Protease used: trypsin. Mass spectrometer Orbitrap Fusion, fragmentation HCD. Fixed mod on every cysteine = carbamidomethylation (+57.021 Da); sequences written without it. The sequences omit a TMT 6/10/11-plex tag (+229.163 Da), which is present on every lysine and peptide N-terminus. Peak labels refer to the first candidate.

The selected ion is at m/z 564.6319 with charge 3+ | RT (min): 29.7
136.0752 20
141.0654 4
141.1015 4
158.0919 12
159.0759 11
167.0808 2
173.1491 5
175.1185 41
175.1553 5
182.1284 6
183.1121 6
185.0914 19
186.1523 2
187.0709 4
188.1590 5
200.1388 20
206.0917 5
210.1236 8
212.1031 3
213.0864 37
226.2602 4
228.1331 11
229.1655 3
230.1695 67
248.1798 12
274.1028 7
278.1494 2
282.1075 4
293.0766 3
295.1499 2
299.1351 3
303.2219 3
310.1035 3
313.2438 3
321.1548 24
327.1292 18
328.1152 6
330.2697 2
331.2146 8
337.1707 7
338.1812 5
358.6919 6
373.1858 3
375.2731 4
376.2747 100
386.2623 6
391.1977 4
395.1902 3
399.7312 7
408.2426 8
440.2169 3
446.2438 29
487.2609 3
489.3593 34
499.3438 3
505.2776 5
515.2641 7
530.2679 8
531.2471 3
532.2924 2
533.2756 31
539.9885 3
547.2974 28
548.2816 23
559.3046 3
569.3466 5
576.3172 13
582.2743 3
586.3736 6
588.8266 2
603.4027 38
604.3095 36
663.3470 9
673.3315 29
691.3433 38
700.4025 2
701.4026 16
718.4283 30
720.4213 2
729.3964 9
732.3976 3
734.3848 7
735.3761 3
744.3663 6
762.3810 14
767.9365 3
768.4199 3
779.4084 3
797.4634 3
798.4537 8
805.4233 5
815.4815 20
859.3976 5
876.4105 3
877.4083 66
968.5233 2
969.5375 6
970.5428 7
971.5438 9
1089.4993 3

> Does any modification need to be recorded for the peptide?
No.

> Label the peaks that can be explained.
376.2747: y1 +K
489.3593: y2 +L
603.4027: y3 +N
718.4283: y4 +D
815.4815: y5 +P
408.2426: y5(2+)
331.2146: b1 +T
446.2438: b2 +D
533.2756: b3 +S
604.3095: b4 +A
691.3433: b5 +S
762.3810: b6 +A
877.4083: b7 +D
586.3736: y3-NH3
701.4026: y4-NH3
797.4634: y5-H2O
798.4537: y5-NH3
399.7312: y5-NH3(2+)
515.2641: b3-H2O
673.3315: b5-H2O
744.3663: b6-H2O
859.3976: b7-H2O
303.2219: a1
505.2776: a3
576.3172: a4
663.3470: a5
734.3848: a6
141.0654: int SA-H2O
159.0759: int SA
185.0914: int DP-CO
187.0709: int AD
200.1388: int NL-CO
213.0864: int DP
228.1331: int NL
274.1028: int DSA
327.1292: int PDN
328.1152: int DPD
230.1695: cleaved tag

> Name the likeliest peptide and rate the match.
TDSASADPDNLK
Assignment confidence: confident
Other possibilities: -

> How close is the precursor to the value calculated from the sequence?
The mass error is -2.4 ppm, as the calculated m/z is 564.6333.

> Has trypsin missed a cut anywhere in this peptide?
The peptide contains none.